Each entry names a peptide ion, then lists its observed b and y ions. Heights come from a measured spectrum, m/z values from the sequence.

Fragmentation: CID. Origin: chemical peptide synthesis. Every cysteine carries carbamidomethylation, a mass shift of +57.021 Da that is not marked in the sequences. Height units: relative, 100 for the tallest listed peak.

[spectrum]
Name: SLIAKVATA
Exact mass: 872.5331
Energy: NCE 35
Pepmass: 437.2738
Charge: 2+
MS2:
191.10|5 "y2+"
201.12|50 "b2+"
245.16|1 "y5++"
257.17|1 "b5++"
262.14|2 "y3+"
314.21|22 "b3+"
337.22|25 "y7++"
342.23|1 "b7++"
361.21|2 "y4+"
385.24|9 "b4+"
392.75|84 "b8++"
489.30|10 "y5+"
513.34|2 "b5+"
560.34|47 "y6+"
612.41|2 "b6+"
673.42|100 "y7+"
683.45|9 "b7+"
784.49|8 "b8+"
786.51|1 "y8+"

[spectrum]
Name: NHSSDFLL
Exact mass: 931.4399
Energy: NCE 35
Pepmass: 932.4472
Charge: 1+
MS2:
339.14|3 "b3+"
392.25|1 "y3+"
426.17|1 "b4+"
507.28|1 "y4+"
541.20|10 "b5+"
594.31|1 "y5+"
681.35|3 "y6+"
688.27|39 "b6+"
801.35|100 "b7+"
818.40|6 "y7+"

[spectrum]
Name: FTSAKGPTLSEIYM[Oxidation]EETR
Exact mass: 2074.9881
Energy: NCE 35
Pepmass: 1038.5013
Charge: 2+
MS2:
336.16|1 "b3+"
405.21|4 "y3+"
407.19|7 "b4+"
452.25|1 "b9++"
495.77|1 "b10++"
534.25|4 "y4+"
535.29|17 "b5+"
560.29|1 "b11++"
592.31|19 "b6+"
616.83|1 "b12++"
643.80|1 "y10++"
681.29|5 "y5+"
689.36|1 "b7+"
694.32|1 "y11++"
698.36|1 "b13++"
742.85|1 "y12++"
771.36|2 "y13++"
771.88|2 "b14++"
790.41|3 "b8+"
835.41|33 "y14++"
836.40|7 "b15++"
844.35|18 "y6+"
870.93|14 "y15++"
903.49|16 "b9+"
914.44|17 "y16++"
951.45|1 "b17++"
957.43|12 "y7+"
964.97|4 "y17++"
990.53|6 "b10+"
1086.48|9 "y8+"
1119.57|6 "b11+"
1173.51|36 "y9+"
1232.65|9 "b12+"
1286.59|7 "y10+"
1387.64|3 "y11+"
1395.72|3 "b13+"
1484.69|39 "y12+"
1541.72|100 "y13+"
1542.75|82 "b14+"
1669.81|5 "y14+"
1671.79|4 "b15+"
1740.85|1 "y15+"
1800.84|5 "b16+"
1827.88|1 "y16+"
1901.88|1 "b17+"

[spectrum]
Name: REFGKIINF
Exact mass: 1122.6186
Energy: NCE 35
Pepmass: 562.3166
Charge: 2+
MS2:
166.09|2 "y1+"
280.13|33 "y2+"
286.15|6 "b2+"
309.67|2 "b5++"
346.21|1 "y6++"
366.21|8 "b6++"
393.21|9 "y3+"
419.74|1 "y7++"
422.76|27 "b7++"
433.22|9 "b3+"
479.78|31 "b8++"
484.27|5 "y8++"
490.24|8 "b4+"
506.30|4 "y4+"
618.34|31 "b5+"
634.39|1 "y5+"
691.41|2 "y6+"
731.42|48 "b6+"
838.48|3 "y7+"
844.50|100 "b7+"
958.55|2 "b8+"
967.52|3 "y8+"

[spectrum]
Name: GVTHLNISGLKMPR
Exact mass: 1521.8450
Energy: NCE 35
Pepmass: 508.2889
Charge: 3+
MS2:
157.10|8 "b2+"
175.12|15 "y1+"
198.11|1 "b4++"
202.11|1 "y3++"
258.14|5 "b3+"
266.16|5 "y4++"
272.17|7 "y2+"
311.67|2 "b6++"
322.70|5 "y5++"
351.21|13 "y6++"
368.21|5 "b7++"
394.73|33 "y7++"
395.20|33 "b4+"
403.21|29 "y3+"
411.73|6 "b8++"
440.24|29 "b9++"
451.27|19 "y8++"
496.78|100 "b10++"
531.31|17 "y4+"
560.83|3 "b11++"
564.83|55 "y10++"
622.33|8 "b6+"
626.35|8 "b12++"
633.36|64 "y11++"
644.39|7 "y5+"
674.87|7 "b13++"
683.88|94 "y12++"
701.41|32 "y6+"
733.42|3 "y13++"
735.41|8 "b7+"
788.44|15 "y7+"
822.45|2 "b8+"
879.47|7 "b9+"
901.53|2 "y8+"
992.55|9 "b10+"
1015.57|1 "y9+"
1120.65|1 "b11+"
1128.66|2 "y10+"

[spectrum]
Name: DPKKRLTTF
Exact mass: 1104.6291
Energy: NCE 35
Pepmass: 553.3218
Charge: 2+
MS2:
166.09|1 "y1+"
213.09|1 "b2+"
235.14|1 "b4++"
267.13|1 "y2+"
313.19|1 "b5++"
341.18|1 "b3+"
368.18|1 "y3+"
383.23|1 "y6++"
420.26|1 "b7++"
447.28|3 "y7++"
469.28|1 "b4+"
470.78|1 "b8++"
481.27|1 "y4+"
495.81|100 "y8++"
625.38|1 "b5+"
637.37|1 "y5+"
738.46|1 "b6+"
765.46|2 "y6+"
839.51|1 "b7+"
893.56|1 "y7+"

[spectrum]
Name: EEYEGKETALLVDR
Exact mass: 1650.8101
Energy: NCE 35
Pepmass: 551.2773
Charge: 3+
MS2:
175.12|3 "y1+"
195.11|1 "y3++"
251.65|8 "y4++"
259.09|3 "b2+"
290.15|13 "y2+"
308.19|14 "y5++"
343.71|3 "y6++"
389.21|100 "y3+"
394.24|2 "y7++"
422.16|2 "b3+"
433.18|1 "b7++"
458.76|3 "y8++"
483.71|1 "b8++"
502.30|79 "y4+"
519.22|20 "b9++"
575.77|21 "b10++"
608.22|3 "b5+"
615.38|37 "y5+"
632.31|39 "b11++"
681.84|7 "b12++"
686.42|5 "y6+"
697.37|19 "y12++"
736.31|1 "b6+"
739.36|4 "b13++"
761.89|6 "y13++"
787.47|3 "y7+"
865.36|1 "b7+"
916.51|2 "y8+"
966.41|1 "b8+"
1037.44|5 "b9+"
1150.53|2 "b10+"
1263.61|1 "b11+"